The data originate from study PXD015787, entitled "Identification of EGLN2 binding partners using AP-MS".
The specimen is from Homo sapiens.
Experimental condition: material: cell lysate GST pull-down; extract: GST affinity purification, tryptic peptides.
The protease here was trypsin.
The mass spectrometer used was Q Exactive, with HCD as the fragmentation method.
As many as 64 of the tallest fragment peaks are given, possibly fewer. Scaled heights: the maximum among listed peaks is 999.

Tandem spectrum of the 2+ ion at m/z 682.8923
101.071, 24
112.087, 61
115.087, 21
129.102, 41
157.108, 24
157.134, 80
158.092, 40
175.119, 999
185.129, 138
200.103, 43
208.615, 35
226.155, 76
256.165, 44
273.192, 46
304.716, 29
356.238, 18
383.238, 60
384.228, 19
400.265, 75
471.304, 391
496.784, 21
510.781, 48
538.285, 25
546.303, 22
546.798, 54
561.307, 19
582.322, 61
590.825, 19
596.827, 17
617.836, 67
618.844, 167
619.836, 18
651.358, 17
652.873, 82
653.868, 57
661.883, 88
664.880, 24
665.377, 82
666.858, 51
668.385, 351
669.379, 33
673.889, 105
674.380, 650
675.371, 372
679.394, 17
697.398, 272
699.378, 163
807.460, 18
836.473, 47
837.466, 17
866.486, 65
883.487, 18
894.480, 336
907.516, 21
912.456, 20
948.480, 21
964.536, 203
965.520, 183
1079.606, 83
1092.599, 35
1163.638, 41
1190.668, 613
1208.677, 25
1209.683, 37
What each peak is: 101.071: immonium Q; 112.087: immonium R-NH3; 157.108: y1-H2O; 157.134: a2; 158.092: y1-NH3; 175.119: y1; 185.129: b2; 200.103: int(AQ); 226.155: int(PK); 256.165: b3; 383.238: y3-NH3; 384.228: b4; 400.265: y3; 471.304: y4; 546.303: y10-H2O^2+; 546.798: y10-NH3^2+; 582.322: y11-NH3^2+; 590.825: y11^2+; 617.836: y12-NH3^2+; 651.358: b7-NH3; 668.385: b7; 673.889: precursor-H2O^2+; 674.380: precursor-NH3^2+; 679.394: y6-H2O; 697.398: y6; 836.473: y7-NH3; 866.486: a9; 894.480: b9; 907.516: y8-NH3; 948.480: b10-NH3; 964.536: y9-NH3; 965.520: b10; 1092.599: y10-NH3; 1163.638: y11-NH3; 1190.668: b12
Match: LAAQGARPEAPKR
Match probability: 99%
Elemental formula: C58H101N21O17 | Explained intensity: 76% | Backbone bonds with an ion: 7 of 12 | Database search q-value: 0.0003 | Protein: Prolyl hydroxylase EGLN2 (EGLN2, Q96KS0) | Protein positions: 107-119 | Organism: Homo sapiens | Order not shown by the fragments: L1-A2, G5-R7, P8-E9, P11-K12